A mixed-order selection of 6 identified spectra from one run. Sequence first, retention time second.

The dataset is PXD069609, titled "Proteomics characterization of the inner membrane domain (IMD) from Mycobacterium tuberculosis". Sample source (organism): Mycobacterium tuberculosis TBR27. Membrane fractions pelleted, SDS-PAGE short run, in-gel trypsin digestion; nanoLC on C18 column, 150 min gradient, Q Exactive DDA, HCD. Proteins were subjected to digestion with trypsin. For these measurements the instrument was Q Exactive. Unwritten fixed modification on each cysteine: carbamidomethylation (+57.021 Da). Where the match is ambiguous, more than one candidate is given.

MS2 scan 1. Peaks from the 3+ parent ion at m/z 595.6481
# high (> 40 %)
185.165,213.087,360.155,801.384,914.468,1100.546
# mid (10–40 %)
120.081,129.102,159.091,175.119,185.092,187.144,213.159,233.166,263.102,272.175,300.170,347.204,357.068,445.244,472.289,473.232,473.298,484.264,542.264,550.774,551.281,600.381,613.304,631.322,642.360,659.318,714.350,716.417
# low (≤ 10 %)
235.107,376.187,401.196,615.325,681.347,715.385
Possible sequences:
1. LVPDFLWISTEHTAR - 99%
Identified fragments: 175.119 [y1], 347.204 [y3], 484.264 [y4], 613.304 [y5], 714.350 [y6], 801.384 [y7], 401.196 [y7^2], 914.468 [y8], 1100.546 [y9], 550.774 [y9^2], 213.159 [b2], 542.264 [y9-NH3^2], 185.165 [a2], 185.092 [int. PD-CO], 213.087 [int. PD], 235.107 [int. DF-CO], 263.102 [int. DF], 272.175 [int. LW-CO], 300.170 [int. LW], 360.155 [int. PDF], 376.187 [int. DFL], 473.232 [int. PDFL], 659.318 [int. PDFLW], 120.081 [immonium F], 159.091 [immonium W], 551.281 [y9^2 iso1]
tR = 70.3 min

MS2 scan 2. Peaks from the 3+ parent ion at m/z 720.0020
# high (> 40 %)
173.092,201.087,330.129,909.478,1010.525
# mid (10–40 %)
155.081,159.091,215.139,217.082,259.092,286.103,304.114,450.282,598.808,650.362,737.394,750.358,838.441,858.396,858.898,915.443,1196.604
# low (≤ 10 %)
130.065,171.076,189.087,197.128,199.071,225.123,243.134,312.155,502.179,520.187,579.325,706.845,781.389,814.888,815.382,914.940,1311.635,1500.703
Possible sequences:
1. AEELSESTDWTATSAEFRK - 99%
Identified fragments: 450.282 [y3], 579.325 [y4], 650.362 [y5], 737.394 [y6], 838.441 [y7], 909.478 [y8], 1010.525 [y9], 1196.604 [y10], 598.808 [y10^2], 1311.635 [y11], 706.845 [y12^2], 750.358 [y13^2], 814.888 [y14^2], 858.396 [y15^2], 914.940 [y16^2], 201.087 [b2], 330.129 [b3], 173.092 [a2], 171.076 [int. ST-H2O], 189.087 [int. ST], 199.071 [int. SE-H2O], 215.139 [int. EL-CO], 217.082 [int. SE], 225.123 [int. EL-H2O], 243.134 [int. EL], 259.092 [int. EE], 286.103 [int. SES-H2O], 304.114 [int. SES], 159.091 [immonium W], 815.382 [y14^2 iso1], 858.898 [y15^2 iso1], 915.443 [y16^2 iso1]
tR = 50.4 min

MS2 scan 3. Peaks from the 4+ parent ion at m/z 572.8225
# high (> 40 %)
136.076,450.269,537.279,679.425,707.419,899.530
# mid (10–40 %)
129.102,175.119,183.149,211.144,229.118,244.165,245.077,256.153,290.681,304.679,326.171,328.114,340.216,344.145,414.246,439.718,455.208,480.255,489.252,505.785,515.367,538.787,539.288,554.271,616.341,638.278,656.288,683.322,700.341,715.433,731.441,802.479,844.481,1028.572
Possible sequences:
1. TGVRPPVPLDEVEPASEIVKR - 99%
Identified fragments: 175.119 [y1], 515.367 [y4], 731.441 [y6], 802.479 [y7], 899.530 [y8], 450.269 [y8^2], 1028.572 [y9], 414.246 [b4], 256.153 [b5^2], 304.679 [b6^2], 707.419 [b7], 505.785 [y9-H2O^2], 679.425 [a7], 326.171 [int. PLD], 344.145 [int. DEV], 455.208 [int. PLDE], 683.322 [int. PLDEVE]
tR = 52.7 min

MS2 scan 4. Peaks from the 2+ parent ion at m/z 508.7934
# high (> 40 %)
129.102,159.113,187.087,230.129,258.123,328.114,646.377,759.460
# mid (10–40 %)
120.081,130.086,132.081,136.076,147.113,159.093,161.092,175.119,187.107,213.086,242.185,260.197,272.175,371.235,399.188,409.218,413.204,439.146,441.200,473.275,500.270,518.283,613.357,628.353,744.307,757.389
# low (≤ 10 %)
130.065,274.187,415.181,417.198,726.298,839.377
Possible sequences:
1. AWIKEELK - 99%
Identified fragments: 147.113 [y1], 260.197 [y2], 518.283 [y4], 646.377 [y5], 759.460 [y6], 473.275 [y7^2], 258.123 [b2], 757.389 [b6], 129.102 [y1-H2O], 130.086 [y1-NH3], 242.185 [y2-H2O], 371.235 [y3-H2O], 500.270 [y4-H2O], 230.129 [a2], 159.093 [immonium W]
tR = 39.1 min

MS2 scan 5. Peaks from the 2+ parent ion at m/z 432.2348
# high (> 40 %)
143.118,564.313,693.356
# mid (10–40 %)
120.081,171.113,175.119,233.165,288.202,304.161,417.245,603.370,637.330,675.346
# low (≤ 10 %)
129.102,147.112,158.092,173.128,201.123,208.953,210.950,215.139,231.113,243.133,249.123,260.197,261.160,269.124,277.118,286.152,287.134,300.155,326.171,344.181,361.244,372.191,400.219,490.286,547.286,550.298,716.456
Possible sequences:
1. GLEFLER - 99%
Identified fragments: 175.119 [y1], 304.161 [y2], 417.245 [y3], 564.313 [y4], 693.356 [y5], 171.113 [b2], 300.155 [b3], 158.092 [y1-NH3], 286.152 [y2-H2O], 287.134 [y2-NH3], 400.219 [y3-NH3], 547.286 [y4-NH3], 675.346 [y5-H2O], 143.118 [a2], 215.139 [int. LE-CO], 233.165 [int. FL-CO], 243.133 [int. LE], 249.123 [int. EF-CO], 261.160 [int. FL], 277.118 [int. EF], 120.081 [immonium F]
tR = 52.7 min

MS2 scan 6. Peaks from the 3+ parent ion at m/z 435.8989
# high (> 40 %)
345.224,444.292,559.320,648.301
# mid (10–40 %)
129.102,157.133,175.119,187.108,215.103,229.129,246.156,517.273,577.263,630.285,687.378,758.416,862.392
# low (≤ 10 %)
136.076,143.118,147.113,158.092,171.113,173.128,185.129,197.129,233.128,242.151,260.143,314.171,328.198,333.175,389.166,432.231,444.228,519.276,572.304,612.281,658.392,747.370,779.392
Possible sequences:
1. KMTTDAVDVVAR - 99%
Identified fragments: 175.119 [y1], 246.156 [y2], 345.224 [y3], 444.292 [y4], 559.320 [y5], 658.392 [y6], 260.143 [b2], 577.263 [b5], 648.301 [b6], 747.370 [b7], 862.392 [b8], 158.092 [y1-NH3], 229.129 [y2-NH3], 328.198 [y3-NH3], 444.228 [b4-H2O], 630.285 [b6-H2O], 143.118 [int. AV-CO], 171.113 [int. AV], 187.108 [int. VD-CO], 215.103 [int. VD], 314.171 [int. VDV], 389.166 [int. TTDA]
tR = 35.4 min